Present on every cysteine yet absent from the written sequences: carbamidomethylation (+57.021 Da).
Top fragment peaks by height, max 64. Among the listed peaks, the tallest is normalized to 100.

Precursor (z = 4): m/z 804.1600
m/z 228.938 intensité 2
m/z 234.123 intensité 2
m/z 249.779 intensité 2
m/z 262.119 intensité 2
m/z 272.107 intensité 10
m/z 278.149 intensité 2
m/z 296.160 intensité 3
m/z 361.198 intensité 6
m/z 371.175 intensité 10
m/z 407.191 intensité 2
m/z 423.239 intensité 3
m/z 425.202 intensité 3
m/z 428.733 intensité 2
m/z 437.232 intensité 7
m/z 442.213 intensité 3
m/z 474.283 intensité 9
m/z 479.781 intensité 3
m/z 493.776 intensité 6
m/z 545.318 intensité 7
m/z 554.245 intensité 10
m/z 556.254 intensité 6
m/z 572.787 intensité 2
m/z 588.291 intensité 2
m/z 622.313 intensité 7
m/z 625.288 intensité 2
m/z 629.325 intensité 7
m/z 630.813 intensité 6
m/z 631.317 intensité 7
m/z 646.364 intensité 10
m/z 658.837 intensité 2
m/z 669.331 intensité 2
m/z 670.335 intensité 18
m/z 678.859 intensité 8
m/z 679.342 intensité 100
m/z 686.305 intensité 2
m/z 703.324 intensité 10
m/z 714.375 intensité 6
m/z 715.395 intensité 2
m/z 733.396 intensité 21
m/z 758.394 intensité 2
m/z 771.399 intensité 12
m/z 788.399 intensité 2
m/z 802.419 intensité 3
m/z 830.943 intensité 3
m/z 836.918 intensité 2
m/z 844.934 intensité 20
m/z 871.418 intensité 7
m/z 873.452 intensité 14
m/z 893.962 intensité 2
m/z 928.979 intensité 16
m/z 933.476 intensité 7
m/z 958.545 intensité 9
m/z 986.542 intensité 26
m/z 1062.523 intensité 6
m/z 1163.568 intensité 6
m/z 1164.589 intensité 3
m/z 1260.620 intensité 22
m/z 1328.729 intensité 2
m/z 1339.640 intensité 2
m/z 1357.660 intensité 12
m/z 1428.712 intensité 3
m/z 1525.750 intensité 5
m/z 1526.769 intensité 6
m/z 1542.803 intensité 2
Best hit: unknown
Observed mass: 3212.611 Da

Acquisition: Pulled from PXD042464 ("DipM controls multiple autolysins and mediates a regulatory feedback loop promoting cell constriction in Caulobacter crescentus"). The sample is from Caulobacter vibrioides. Proteins were subjected to digestion with trypsin. Instrument: Q Exactive Plus; fragmentation: HCD.